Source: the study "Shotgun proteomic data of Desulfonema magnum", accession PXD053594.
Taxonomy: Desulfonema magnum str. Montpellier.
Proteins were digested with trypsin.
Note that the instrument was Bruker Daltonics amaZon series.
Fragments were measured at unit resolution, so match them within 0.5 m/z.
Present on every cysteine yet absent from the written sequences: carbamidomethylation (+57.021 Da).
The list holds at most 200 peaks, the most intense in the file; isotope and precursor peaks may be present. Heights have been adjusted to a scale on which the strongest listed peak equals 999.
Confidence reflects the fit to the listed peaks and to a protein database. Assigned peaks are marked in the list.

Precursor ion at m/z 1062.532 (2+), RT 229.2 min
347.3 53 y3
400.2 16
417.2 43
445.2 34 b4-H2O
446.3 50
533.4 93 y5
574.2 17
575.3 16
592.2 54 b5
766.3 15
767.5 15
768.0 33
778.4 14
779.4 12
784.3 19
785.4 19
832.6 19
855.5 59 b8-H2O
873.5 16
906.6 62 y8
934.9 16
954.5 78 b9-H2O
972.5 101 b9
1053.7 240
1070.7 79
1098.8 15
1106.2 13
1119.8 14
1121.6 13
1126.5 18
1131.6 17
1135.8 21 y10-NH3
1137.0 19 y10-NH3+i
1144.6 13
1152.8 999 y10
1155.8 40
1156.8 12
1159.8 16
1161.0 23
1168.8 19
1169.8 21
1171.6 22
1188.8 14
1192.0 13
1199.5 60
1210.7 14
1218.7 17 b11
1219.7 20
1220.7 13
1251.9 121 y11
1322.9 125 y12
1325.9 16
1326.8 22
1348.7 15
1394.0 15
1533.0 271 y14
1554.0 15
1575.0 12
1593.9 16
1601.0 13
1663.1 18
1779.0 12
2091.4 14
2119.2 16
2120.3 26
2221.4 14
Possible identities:
#1 EEGFEPIAVVFEMISVAEK | 0.99
Formula: C97H150N20O31S | Calculated monoisotopic mass: 2123.0497 Da | Share of listed intensity explained: 63% | Cleavages seen: 7 of 18 | Precursor neutral mass: 2123.049 Da